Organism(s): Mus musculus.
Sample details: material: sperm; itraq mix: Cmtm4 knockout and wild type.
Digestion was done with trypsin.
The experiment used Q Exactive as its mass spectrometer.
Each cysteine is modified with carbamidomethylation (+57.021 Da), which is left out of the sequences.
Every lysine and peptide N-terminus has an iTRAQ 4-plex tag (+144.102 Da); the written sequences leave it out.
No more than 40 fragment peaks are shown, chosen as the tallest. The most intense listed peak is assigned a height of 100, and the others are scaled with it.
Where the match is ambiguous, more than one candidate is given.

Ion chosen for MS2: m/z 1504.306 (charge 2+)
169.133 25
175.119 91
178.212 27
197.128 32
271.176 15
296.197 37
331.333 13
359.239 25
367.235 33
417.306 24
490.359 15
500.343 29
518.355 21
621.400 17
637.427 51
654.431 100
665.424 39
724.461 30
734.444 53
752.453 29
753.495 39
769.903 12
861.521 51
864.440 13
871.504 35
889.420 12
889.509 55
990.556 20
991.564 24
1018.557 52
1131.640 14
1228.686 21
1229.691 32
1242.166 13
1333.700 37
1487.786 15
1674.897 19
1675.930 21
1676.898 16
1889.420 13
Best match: KTFSHELSDFGLESTTGEVPVVAIR 0.99
PTMs: only the fixed ones
Calculated monoisotopic mass: 3006.5906 Da
Explained intensity: 86%
Bond coverage: 13 of 24
From protein: Protein disulfide-isomerase A3 (Pdia3, P27773)
Order not shown by the fragments: S8-D9, F10-E13, S14-E18, P20-V22, A23-I24
Fragment assignments: 169.13 = int VP-CO | 175.12 = y1 | 197.13 = int VP | 271.18 = y2-NH3 | 296.20 = int VPV | 359.24 = y3 | 367.24 = int PVVA | 417.31 = b1 | 490.36 = a2 | 500.34 = b2-H2O | 518.36 = b2 | 637.43 = a3 | 654.43 = y6 | 665.42 = b3 | 724.46 = a4 | 734.44 = b4-H2O | 752.45 = b4 | 753.50 = y7 | 861.52 = a5 | 871.50 = b5-H2O | 889.51 = b5 | 990.56 = a6 | 991.56 = a6 isotope | 1018.56 = b6 | 1131.64 = b7 | 1228.69 = y12 | 1229.69 = y12 isotope | 1333.70 = b9 | 1674.90 = y16